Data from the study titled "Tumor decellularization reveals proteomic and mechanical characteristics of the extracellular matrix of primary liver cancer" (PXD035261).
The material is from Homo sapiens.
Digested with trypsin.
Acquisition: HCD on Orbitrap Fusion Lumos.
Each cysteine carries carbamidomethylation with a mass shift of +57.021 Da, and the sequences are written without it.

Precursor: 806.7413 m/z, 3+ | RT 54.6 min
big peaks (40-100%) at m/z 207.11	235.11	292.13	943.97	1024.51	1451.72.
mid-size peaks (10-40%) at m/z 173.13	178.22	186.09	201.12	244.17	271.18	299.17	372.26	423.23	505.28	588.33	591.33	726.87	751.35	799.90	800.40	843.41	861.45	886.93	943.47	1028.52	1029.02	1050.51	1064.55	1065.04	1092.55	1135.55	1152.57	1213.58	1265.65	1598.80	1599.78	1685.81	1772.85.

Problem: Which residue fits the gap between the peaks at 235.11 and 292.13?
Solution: The gap amounts to 57.02; the matching residue is glycine (G) at residue mass 57.02.

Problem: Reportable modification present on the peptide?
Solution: Negative.

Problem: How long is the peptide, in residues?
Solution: Residues: 22.

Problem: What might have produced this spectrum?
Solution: AYGAGLLSSFGELQYCLSEKPK, 99%

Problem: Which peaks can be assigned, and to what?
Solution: 244.17 y2 +PK, 372.26 y3 +K, 588.33 y5 +SE, 861.45 y7 +CL, 1152.57 y9 +QY, 1265.65 y10 +L, 1451.72 y12 +GE, 1598.80 y13 +F, 799.90 y13^2, 1685.81 y14 +S, 843.41 y14^2, 1772.85 y15 +S, 886.93 y15^2, 943.47 y16^2 +L, 1028.52 y18^2 +GL, 1092.55 y20^2 +GA, 235.11 b2 +AY, 292.13 b3 +G, 1024.51 b11, 1135.55 b12-H2O, 207.11 a2, 173.13 internal-LS-CO, 186.09 internal-GAG, 201.12 internal-LS, 299.17 internal-GAGL, 800.40 y13^2 M+1, 943.97 y16^2 M+1, 1029.02 y18^2 M+1

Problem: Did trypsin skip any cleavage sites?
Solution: Zero.

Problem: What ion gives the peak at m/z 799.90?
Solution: Peak m/z 799.90 -> y13^2: the last 13 residues (FGELQYCLSEKPK), charge 2+.